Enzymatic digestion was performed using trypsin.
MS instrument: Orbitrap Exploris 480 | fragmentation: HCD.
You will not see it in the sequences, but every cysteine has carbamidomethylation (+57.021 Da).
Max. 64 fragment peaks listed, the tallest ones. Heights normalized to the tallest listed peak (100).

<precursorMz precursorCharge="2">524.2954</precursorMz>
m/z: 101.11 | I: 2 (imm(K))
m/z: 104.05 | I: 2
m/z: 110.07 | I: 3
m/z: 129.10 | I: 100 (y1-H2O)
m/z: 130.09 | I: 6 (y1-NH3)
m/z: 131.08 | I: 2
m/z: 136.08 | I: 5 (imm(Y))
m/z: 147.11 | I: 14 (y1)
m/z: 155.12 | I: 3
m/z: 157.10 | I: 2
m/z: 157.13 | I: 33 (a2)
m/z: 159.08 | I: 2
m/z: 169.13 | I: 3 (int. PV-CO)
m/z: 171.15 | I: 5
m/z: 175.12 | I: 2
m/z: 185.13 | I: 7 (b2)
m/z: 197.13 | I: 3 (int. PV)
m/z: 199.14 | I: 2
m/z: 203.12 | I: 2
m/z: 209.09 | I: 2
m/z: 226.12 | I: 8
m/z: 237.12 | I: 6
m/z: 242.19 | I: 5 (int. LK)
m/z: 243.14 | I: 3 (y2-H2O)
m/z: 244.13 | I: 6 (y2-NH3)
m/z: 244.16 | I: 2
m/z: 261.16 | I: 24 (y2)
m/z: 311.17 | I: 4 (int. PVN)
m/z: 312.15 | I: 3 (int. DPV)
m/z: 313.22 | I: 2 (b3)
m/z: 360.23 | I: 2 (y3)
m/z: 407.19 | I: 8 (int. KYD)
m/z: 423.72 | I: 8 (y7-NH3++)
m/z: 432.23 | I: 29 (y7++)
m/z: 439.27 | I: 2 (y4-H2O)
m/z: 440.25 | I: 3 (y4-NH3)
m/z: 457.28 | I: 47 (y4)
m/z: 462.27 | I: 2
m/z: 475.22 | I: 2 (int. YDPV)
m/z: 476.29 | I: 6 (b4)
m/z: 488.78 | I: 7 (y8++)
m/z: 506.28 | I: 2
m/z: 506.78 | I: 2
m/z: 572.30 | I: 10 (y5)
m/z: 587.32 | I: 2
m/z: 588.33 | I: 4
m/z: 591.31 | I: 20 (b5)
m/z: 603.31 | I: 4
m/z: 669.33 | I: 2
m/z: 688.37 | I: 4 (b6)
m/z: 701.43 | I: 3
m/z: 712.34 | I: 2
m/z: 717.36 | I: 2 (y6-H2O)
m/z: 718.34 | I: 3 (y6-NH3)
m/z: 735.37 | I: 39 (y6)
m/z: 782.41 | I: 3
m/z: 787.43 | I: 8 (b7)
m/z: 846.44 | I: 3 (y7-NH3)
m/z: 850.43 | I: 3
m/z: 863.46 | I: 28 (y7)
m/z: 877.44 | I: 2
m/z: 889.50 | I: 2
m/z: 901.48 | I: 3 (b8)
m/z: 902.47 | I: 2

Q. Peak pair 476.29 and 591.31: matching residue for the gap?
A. Peak-to-peak difference 115.02; matches aspartate (D), residue mass 115.03.

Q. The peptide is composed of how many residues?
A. Length: 9 residues.

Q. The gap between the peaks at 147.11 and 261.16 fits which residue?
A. Gap of 114.05 observed, consistent with residue mass 114.04 for asparagine (N).

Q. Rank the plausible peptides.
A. ALKYDPVNK, high